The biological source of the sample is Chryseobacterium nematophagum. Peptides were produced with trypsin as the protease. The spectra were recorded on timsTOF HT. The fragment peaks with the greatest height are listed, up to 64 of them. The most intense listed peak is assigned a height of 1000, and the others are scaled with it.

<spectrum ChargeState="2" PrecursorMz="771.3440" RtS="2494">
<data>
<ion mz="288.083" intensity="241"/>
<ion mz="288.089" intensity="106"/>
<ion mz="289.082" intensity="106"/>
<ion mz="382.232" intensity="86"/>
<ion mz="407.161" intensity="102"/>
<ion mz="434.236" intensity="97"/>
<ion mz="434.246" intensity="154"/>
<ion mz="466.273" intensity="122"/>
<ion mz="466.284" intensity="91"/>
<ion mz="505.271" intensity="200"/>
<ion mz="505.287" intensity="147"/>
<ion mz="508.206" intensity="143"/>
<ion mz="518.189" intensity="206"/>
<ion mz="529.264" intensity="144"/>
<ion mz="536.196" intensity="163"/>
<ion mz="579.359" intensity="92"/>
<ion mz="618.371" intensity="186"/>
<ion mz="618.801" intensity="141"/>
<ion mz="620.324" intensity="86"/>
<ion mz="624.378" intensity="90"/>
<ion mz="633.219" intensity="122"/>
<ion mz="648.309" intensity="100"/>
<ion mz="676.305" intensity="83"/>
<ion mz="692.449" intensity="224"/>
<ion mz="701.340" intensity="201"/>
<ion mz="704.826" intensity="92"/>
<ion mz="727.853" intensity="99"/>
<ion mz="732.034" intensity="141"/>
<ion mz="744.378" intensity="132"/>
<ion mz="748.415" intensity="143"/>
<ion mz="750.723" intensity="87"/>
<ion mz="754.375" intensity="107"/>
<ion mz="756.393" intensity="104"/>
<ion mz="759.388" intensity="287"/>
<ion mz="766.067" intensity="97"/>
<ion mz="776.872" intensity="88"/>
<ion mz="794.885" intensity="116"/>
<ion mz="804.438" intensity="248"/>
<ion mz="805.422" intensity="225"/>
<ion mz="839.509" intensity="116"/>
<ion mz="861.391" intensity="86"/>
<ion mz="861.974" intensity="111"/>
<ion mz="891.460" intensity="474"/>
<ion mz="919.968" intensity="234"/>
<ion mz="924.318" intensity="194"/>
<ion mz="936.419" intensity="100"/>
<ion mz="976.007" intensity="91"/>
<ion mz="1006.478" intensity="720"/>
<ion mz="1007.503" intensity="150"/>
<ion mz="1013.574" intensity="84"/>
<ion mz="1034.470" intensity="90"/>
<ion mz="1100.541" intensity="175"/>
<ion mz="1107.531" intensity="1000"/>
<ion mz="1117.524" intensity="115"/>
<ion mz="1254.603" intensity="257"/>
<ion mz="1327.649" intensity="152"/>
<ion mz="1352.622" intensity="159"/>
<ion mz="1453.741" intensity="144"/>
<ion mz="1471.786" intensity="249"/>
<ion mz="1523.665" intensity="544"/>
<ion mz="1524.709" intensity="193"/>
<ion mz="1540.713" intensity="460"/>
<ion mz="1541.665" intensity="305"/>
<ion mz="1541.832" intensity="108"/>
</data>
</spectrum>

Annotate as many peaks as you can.
434.236 = y3, 505.271 = y4, 618.371 = y5, 804.438 = y7, 891.460 = y8, 1006.478 = y9, 1107.531 = y10, 1254.603 = y11, 288.083 = b3, 536.196 = b5, 924.318 = b9, 618.801 = y11-H2O++, 1352.622 = y12-NH3, 676.305 = y12-H2O++, 704.826 = y13-H2O++, 518.189 = b5-H2O, 633.219 = b6-H2O, 508.206 = a5, 1541.665 = p

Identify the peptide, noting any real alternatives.
DGDFTDSGELAWTK
Estimated probability: 99%
Close rivals: n/a
Probable second peptide in the scan: ISYLDSYTKDNSSFILYKR (3+, m/z 771.73): 466.273 = y3, 579.359 = y4, 692.449 = y5, 839.509 = y6, 1013.574 = y8, 1471.786 = y12